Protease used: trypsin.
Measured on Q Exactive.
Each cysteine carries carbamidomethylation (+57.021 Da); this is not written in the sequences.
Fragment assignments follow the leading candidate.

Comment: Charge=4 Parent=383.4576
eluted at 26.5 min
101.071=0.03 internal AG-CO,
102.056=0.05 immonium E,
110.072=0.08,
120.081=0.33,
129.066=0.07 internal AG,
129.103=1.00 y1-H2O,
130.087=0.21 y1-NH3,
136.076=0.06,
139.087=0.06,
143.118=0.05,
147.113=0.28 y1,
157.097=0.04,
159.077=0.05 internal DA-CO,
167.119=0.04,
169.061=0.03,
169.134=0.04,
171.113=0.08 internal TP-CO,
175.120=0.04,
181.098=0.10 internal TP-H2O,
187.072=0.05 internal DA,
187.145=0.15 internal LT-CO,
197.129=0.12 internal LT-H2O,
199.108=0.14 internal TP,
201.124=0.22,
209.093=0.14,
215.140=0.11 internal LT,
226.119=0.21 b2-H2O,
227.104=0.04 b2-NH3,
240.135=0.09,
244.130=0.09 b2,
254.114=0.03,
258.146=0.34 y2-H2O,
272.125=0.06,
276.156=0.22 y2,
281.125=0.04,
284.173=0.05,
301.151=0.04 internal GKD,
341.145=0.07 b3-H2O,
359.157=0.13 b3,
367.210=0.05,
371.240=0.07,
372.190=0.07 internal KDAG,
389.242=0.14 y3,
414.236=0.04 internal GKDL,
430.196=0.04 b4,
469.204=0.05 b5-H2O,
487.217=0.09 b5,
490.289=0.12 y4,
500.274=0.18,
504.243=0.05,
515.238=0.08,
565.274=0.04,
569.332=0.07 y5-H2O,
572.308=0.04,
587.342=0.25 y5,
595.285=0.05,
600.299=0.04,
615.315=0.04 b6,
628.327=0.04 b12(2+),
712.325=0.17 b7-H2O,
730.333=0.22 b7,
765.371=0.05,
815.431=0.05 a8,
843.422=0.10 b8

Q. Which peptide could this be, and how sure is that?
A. {"DKDAGKDLTPTIEK": "99%"}

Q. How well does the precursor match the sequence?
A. Referenced to the computed m/z of 383.4557, the error is +4.9 ppm.